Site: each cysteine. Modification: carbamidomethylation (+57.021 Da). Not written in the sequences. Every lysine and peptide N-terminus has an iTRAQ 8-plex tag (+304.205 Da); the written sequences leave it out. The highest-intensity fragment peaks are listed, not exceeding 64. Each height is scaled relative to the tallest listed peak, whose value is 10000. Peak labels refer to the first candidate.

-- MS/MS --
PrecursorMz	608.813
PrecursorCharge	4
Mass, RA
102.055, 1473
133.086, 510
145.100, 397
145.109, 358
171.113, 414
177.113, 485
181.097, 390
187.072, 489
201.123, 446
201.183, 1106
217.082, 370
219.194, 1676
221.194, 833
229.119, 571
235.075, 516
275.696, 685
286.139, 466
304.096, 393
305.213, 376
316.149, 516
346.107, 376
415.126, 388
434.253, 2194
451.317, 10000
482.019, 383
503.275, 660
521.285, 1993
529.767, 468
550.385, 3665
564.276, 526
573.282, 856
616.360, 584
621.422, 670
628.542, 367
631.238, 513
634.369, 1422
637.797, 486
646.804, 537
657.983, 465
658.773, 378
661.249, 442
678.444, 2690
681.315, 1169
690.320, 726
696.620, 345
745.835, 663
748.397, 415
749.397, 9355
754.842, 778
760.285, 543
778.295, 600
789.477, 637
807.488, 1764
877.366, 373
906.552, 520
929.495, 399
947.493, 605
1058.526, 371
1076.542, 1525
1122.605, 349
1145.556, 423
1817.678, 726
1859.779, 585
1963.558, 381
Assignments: 451.317 -> y1 +K, 550.385 -> y2 +V, 275.696 -> y2^2+, 621.422 -> y3 +A, 678.444 -> y4 +G, 807.488 -> y5 +E, 906.552 -> y6 +V, 434.253 -> b1 +E, 521.285 -> b2 +S, 634.369 -> b3 +L, 749.397 -> b4 +D, 947.493 -> b6 +PT, 1076.542 -> b7 +E, 789.477 -> y5-H2O, 503.275 -> b2-H2O, 616.360 -> b3-H2O, 1058.526 -> b7-H2O, 1145.556 -> b8-H2O, 171.113 -> internal AV, 187.072 -> internal EG, 201.123 -> internal SL, 217.082 -> internal ES, 229.119 -> internal LD, 235.075 -> internal SM(ox), 286.139 -> internal VEG, 316.149 -> internal SLD, 102.055 -> immonium E, 305.213 -> tag ion
Top hit: ESLDPTESM(ox)SEVEGAVK
Assignment confidence: 0.99
Runners-up: none
Share of listed intensity explained: 69%

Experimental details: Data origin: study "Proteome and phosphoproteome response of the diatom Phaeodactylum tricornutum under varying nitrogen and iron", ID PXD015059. The sample material stems from Phaeodactylum tricornutum. Sample details: material: cells; fraction: fraction 2. Instrument | LTQ Orbitrap Velos.